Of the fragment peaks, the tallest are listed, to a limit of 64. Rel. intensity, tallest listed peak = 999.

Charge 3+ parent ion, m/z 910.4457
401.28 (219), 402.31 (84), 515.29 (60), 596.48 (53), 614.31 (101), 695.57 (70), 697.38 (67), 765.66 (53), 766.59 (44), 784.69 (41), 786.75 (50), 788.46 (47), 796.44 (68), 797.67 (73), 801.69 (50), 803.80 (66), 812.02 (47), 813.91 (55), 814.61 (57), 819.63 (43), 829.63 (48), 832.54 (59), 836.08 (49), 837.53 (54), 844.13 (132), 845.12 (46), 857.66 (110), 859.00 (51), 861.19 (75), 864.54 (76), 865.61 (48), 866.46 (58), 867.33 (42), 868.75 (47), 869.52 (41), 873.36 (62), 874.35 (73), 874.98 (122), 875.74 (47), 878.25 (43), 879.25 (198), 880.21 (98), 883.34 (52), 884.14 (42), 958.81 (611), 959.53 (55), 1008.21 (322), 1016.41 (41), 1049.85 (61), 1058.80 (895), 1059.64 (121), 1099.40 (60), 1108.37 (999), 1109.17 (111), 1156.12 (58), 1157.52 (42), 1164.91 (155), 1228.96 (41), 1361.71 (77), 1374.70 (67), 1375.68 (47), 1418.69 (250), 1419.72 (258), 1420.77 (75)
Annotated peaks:
mz,ion
695.57,y5
832.54,y6
844.13,y14²⁺
958.81,y16²⁺
1008.21,y17²⁺
1058.80,y18²⁺
1108.37,y19²⁺
1164.91,y20²⁺
1228.96,y21²⁺
614.31,b6
401.28,y3-H2O
596.48,b6-H2O
697.38,b7-H2O
796.44,b8-H2O
Peptide matches:
#1 SGEQIVTVTQNEAGLEQIHYLEDR (fairly confident)
Modified residues: none
Elemental formula: C116H185N33O43
Mass error: -5.5 ppm
Backbone bonds with an ion: 9 of 23
Species: Drosophila melanogaster

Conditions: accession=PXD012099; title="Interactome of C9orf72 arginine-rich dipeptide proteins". Species: Drosophila melanogaster. The protein sample was treated with trypsin for digestion. For these measurements the instrument was LTQ Orbitrap Velos and fragmentation was done by CID. Fragments were measured at unit resolution, so match them within 0.5 m/z.